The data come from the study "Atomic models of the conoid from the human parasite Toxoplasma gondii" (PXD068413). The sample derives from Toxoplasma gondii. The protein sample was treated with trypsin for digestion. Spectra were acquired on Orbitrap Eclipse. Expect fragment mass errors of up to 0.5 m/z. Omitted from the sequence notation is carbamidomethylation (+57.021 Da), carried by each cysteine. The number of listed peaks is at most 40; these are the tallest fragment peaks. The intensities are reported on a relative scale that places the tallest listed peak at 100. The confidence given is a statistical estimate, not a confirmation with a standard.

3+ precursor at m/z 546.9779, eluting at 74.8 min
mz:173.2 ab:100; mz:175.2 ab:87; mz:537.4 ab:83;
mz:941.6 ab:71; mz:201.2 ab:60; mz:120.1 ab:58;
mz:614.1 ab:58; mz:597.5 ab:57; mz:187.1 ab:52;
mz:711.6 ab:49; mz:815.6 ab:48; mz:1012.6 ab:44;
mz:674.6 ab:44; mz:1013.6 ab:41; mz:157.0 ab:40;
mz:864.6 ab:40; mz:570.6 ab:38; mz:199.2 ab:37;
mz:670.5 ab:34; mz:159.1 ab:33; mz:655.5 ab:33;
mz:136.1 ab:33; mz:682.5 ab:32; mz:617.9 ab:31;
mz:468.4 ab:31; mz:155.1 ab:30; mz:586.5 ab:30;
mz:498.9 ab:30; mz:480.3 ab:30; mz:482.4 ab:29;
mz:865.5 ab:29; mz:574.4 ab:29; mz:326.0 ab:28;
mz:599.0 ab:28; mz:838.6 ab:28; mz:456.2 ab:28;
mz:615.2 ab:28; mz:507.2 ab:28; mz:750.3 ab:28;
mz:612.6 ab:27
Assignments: 175.2 [y1], 482.4 [y4], 682.5 [y6], 941.6 [y9], 1012.6 [y10], 507.2 [y10++], 614.1 [y12++], 670.5 [y13++], 480.3 [y14+++], 201.2 [b2], 570.6 [b12-H2O++], 599.0 [b13-H2O++], 655.5 [b14-H2O++], 173.2 [a2]
Candidate: LSVLTLAGDSSLGLHR
Estimated probability: 0.99
Calculated mass: 1637.9101 Da; Precursor mass error: +1.1 ppm; Explained intensity: 40%; Bond coverage: 8 of 15; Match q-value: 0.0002; Species: Toxoplasma gondii; Neutral mass: 1637.912 Da